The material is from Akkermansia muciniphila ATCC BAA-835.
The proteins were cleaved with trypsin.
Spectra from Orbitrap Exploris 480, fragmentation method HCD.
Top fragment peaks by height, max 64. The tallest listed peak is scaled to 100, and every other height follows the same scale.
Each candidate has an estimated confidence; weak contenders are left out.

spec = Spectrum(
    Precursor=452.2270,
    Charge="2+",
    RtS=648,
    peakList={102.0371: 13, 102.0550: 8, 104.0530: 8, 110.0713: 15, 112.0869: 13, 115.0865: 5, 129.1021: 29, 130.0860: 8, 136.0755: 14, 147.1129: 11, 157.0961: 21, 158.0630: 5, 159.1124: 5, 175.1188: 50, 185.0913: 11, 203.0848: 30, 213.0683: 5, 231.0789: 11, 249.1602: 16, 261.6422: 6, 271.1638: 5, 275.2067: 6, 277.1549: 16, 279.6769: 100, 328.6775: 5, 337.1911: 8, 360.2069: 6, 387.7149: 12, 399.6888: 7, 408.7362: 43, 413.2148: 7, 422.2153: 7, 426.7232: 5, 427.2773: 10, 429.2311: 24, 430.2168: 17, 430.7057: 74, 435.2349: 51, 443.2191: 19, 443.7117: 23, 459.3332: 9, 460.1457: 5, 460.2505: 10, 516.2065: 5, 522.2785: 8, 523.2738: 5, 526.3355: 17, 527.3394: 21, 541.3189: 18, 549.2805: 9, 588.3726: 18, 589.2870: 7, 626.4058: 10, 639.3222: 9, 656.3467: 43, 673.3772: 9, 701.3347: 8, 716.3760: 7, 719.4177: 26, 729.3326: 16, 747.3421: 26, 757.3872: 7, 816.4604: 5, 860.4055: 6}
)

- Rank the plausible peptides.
  * (+26)-CTDNLRR (0.85)

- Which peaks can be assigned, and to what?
  a1: 102.0371
immonium R-17: 112.0869
y1: 175.1188
a2: 203.0848
b2-18: 213.0683
b2: 231.0789
y4-17^2: 271.1638
y4^2: 279.6769
y5-17^2: 328.6775
y5^2: 337.1911
y6^2: 387.7149
y3-17: 427.2773
prec-18^2: 443.2191
prec-17^2: 443.7117
b4: 460.1457
y4-17: 541.3189
y5-17: 656.3467
y5: 673.3772
a6: 701.3347
b6: 729.3326
y6-17: 757.3872

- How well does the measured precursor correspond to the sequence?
  theoretical_mz=452.2269; error=+0.2 ppm.

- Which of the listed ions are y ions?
  y1, y4, y5 and y6.

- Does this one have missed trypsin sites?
  1 skipped, after R6.

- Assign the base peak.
  m/z 279.6769 represents y4^2, namely the last 4 residues (NLRR), charge 2+.